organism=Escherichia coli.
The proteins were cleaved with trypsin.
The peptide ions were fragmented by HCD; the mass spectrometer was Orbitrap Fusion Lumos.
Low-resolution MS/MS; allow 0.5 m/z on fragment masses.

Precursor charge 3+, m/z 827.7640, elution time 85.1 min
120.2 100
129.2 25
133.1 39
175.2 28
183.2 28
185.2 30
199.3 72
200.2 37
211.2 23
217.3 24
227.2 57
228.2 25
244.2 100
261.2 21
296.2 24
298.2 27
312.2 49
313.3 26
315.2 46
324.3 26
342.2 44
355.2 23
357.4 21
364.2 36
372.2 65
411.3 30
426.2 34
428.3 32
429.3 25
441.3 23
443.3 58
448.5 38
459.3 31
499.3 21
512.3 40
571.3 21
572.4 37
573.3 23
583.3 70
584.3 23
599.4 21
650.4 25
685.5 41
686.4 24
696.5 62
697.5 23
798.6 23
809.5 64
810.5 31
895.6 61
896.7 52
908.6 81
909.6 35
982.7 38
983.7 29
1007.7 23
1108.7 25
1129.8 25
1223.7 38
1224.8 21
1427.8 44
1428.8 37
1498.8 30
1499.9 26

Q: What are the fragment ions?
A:
- 120.2: immonium F
- 244.2: b2+
- 908.6: y8+
- 583.3: y5+
- 372.2: b3+
- 809.5: y7+
- 696.5: y6+
- 443.3: b4+
- 312.2: y2+
- 1427.8: y13+
- 512.3: y4+
- 1223.7: y11+
- 1428.8: y13+ isotope
- 909.6: y8+ isotope
- 426.2: b4-NH3+
- 810.5: y7+ isotope
- 1498.8: y14+
- 175.2: y1+
- 1499.9: y14+ isotope
- 1108.7: y10+
- 697.5: y6+ isotope
- 355.2: b3-NH3+
- 1007.7: y9+
- 441.3: y3+
- 584.3: y5+ isotope
- 1224.8: y11+ isotope

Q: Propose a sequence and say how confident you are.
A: DQQALDQALAGFDTVVLLAAEHR
Estimated confidence: confident
Other candidates: none

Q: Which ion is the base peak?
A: The identity of the m/z 120.2 peak is immonium F: the immonium ion of phenylalanine.

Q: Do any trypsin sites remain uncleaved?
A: No site was missed.